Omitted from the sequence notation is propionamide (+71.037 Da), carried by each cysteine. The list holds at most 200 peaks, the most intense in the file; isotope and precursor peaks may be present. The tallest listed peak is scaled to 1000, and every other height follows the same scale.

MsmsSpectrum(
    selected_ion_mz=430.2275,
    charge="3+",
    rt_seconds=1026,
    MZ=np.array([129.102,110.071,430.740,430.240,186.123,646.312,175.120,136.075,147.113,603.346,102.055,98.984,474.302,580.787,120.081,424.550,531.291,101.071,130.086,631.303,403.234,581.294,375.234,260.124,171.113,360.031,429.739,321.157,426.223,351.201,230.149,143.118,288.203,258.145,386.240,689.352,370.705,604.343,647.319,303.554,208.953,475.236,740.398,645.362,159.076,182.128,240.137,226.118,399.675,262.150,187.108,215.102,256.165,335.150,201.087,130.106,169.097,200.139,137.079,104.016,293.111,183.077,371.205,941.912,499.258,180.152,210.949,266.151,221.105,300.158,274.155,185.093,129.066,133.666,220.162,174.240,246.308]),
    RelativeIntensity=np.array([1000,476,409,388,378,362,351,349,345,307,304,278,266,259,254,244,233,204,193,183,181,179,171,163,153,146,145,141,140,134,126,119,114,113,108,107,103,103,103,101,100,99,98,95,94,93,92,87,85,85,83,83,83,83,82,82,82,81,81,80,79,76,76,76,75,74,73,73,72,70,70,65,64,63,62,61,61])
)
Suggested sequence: KYEQHEVLSR, high, 99%
Error: +2.7 ppm
Intensity explained: 32%
Cleavages seen: 8 of 9
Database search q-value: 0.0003
Measured neutral mass: 1287.661 Da
Stretches of unproven order: E3-Q4
Peak labels: 110.07 immonium H, 175.12 y1+, 136.08 immonium Y, 603.35 y5+, 102.06 immonium E, 474.30 y4+, 580.79 y9++, 424.55 precursor-NH3+++, 101.07 immonium Q, 581.29 y9++ iso1, 375.23 y3+, 426.22 y7-NH3++, 370.71 y6++, 740.40 y6+, 399.68 b6-NH3++, 262.15 y2+, 335.15 b5-NH3++, 137.08 immonium Y iso1, 371.21 y6++ iso1, 499.26 y8++, 274.16 b2-H2O+

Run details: Species sampled: Bos taurus. Sample details: strain: German Holstein; material: kidney cortex and medulla; medium: total mixed ration, 15% crude protein. Enzyme: trypsin. The instrument in this experiment was Q Exactive HF.